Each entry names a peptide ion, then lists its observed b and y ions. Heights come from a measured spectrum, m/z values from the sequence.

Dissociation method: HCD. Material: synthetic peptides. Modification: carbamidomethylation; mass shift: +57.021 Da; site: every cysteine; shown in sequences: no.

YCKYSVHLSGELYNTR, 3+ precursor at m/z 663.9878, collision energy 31
175.119 6 y(1)
276.167 2 y(2)
324.101 25 b(2)
390.210 6 y(3)
452.196 5 b(3)
469.713 29 b(7)++
526.255 8 b(8)++
553.273 16 y(4)
569.771 4 b(9)++
595.302 18 y(10)++
598.282 1 b(10)++
644.836 2 y(11)++
662.803 4 b(11)++
666.357 17 y(5)
688.352 9 y(12)++
719.345 1 b(12)++
769.884 26 y(13)++
795.400 8 y(6)
801.360 7 b(6)
833.931 46 y(14)++
852.421 36 y(7)
913.946 12 y(15)++
938.419 7 b(7)
939.453 100 y(8)
1052.537 45 y(9)
1189.596 10 y(10)

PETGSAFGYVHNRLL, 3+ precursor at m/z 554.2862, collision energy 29
132.102 2 y(1)
227.103 64 b(2)
245.186 1 y(2)
326.698 32 y(5)++
328.150 13 b(3)
376.232 13 y(6)++
385.172 2 b(4)
401.287 7 y(3)
457.764 6 y(7)++
472.204 2 b(5)
486.275 12 y(8)++
515.330 37 y(4)
543.241 8 b(6)
559.809 20 y(9)++
573.764 4 b(11)++
595.327 13 y(10)++
638.844 15 y(11)++
652.389 68 y(5)
667.354 31 y(12)++
690.309 2 b(7)
717.878 100 y(13)++
747.331 10 b(8)
751.457 27 y(6)
765.378 2 b(14)++
782.399 33 y(14)++
910.394 5 b(9)
914.521 10 y(7)
971.542 30 y(8)
1009.463 2 b(10)
1118.611 14 y(9)
1189.648 4 y(10)

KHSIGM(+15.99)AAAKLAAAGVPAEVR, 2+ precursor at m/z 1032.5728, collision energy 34
175.119 40 y(1)
266.161 47 b(2)
274.187 56 y(2)
353.193 16 b(3)
466.277 26 b(4)
523.299 9 b(5)
571.320 100 y(5)
670.388 9 y(6)
727.410 35 y(7)
741.371 5 b(7)
771.427 5 y(16)++
798.447 35 y(8)
812.408 9 b(8)
856.480 7 y(18)++
869.484 53 y(9)
883.445 9 b(9)
899.996 28 y(19)++
940.521 88 y(10)
968.525 37 y(20)++
1011.540 9 b(10)
1053.605 88 y(11)
1181.700 67 y(12)
1252.737 65 y(13)
1323.774 51 y(14)
1337.736 7 b(14)
1394.811 51 y(15)
1493.826 7 b(16)
1598.868 16 y(17)

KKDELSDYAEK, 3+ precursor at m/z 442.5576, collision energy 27
129.102 17 b(2)++
147.113 16 y(1)
251.137 2 b(4)++
255.632 9 y(4)++
257.197 3 b(2)
276.155 22 y(2)
307.679 17 b(5)++
313.145 4 y(5)++
347.193 39 y(3)
351.195 5 b(6)++
356.661 13 y(6)++
372.224 3 b(3)
408.709 14 b(7)++
413.203 2 y(7)++
490.240 4 b(8)++
501.267 12 b(4)
510.256 61 y(4)
525.759 2 b(9)++
590.280 6 b(10)++
599.285 9 y(10)++
614.351 10 b(5)
625.283 65 y(5)
701.383 3 b(6)
712.315 100 y(6)
816.410 7 b(7)
825.399 4 y(7)
979.473 1 b(8)
1050.510 3 b(9)

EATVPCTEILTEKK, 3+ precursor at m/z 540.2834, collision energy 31
147.113 2 y(1)
201.087 2 b(2)
275.208 4 y(2)
302.135 1 b(3)
505.298 4 y(4)
561.297 4 y(9)++
609.824 100 y(10)++
618.382 4 y(5)
659.358 4 y(11)++
731.466 3 y(6)
860.509 3 y(7)
961.556 9 y(8)
1121.587 5 y(9)
1218.640 3 y(10)